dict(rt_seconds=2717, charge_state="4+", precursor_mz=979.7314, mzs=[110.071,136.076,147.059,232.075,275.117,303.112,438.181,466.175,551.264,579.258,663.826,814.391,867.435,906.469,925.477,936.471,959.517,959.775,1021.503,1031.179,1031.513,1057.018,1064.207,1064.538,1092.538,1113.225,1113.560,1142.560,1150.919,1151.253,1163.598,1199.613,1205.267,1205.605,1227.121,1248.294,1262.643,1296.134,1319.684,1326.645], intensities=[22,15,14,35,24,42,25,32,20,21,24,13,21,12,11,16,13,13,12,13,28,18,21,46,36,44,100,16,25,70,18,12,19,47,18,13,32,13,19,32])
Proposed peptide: ACGAYLFVDMAHIAGLVAGGQHPNPVPHADFVSSTTHK (prob. 90%)
Modifications: none
Formula: C175H263N49O50S2
Theoretical neutral mass: 3914.8985 Da
Share of listed intensity explained: 86%
Backbone bonds with an ion: 15 of 37
Protein: Serine hydroxymethyltransferase (glyA, B2UM06)
Precursor neutral mass: 3914.896 Da
Order taken from the database: A1-G3, D9-A11, H12-I13, G15-A18, G19-H22, P23-V26, P27-H28, F31-K38
Matched peaks:
y32(3+) isotope	1113.56
y33(3+) isotope	1151.25
y34(3+) isotope	1205.61
y31(3+) isotope	1064.54
y32(3+)	1113.23
b4	303.11
y10	1092.54
b3	232.08
b5	466.18
y25(2+)	1262.64
y12	1326.65
y30(3+) isotope	1031.51
a5	438.18
y33(3+)	1150.92
y12(2+)	663.83
a4	275.12
H immonium	110.07
y31(3+)	1064.21
y16(2+)	867.44
b6	579.26
a6	551.26
y34(3+)	1205.27
y24(2+)	1227.12
y20(2+)	1057.02
Y immonium	136.08
a2	147.06
y30(3+)	1031.18
y9	1021.50
y8	906.47
y27(3+)	925.48

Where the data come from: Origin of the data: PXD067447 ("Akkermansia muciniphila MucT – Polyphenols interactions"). The sample was sourced from Akkermansia muciniphila ATCC BAA-835. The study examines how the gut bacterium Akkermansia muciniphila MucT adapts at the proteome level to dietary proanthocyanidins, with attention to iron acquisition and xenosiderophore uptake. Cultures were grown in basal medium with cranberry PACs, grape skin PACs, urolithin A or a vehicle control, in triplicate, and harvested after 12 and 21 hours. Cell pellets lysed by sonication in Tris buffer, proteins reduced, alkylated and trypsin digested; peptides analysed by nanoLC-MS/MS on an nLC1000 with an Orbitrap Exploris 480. Experimental condition: strain: MucT (ATCC BAA-835); material: cells; medium: basal medium; treatment: vehicle control; time: 21 h. Digestion enzyme: trypsin. Spectra were acquired by HCD fragmentation; the instrument was Orbitrap Exploris 480.